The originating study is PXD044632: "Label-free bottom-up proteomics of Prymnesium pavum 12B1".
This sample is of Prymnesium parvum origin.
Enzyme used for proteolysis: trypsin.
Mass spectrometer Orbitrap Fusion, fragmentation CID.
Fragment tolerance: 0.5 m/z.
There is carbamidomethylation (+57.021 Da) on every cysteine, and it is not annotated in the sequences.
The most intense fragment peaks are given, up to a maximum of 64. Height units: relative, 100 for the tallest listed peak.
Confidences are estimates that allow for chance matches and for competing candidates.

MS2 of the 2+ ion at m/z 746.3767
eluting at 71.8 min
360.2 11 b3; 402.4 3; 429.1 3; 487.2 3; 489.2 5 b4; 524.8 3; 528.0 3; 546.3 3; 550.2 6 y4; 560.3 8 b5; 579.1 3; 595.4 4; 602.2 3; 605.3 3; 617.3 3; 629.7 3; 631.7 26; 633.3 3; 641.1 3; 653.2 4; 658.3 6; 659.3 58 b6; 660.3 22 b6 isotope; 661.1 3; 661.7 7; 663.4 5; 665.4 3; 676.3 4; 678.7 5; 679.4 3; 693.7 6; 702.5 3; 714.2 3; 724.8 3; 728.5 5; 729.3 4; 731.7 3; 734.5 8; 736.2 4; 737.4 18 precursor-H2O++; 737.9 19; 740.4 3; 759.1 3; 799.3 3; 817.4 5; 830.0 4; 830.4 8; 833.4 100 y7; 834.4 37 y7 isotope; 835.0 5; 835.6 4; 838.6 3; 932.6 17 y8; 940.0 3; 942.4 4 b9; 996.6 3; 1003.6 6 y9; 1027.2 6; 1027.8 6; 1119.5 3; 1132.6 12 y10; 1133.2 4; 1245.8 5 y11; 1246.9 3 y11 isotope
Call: M[Oxidation]VIEAVPSVEM[Oxidation]VR
Match probability: 99%
Elemental formula: C63H110N16O21S2; Monoisotopic mass: 1490.7473 Da; Intensity explained: 57%; Backbone bonds with an ion: 6 of 12; Taxon: Prymnesium parvum; Measured neutral mass: 1490.739 Da; Order taken from the database: M1-V2, P7-V9, E10-R13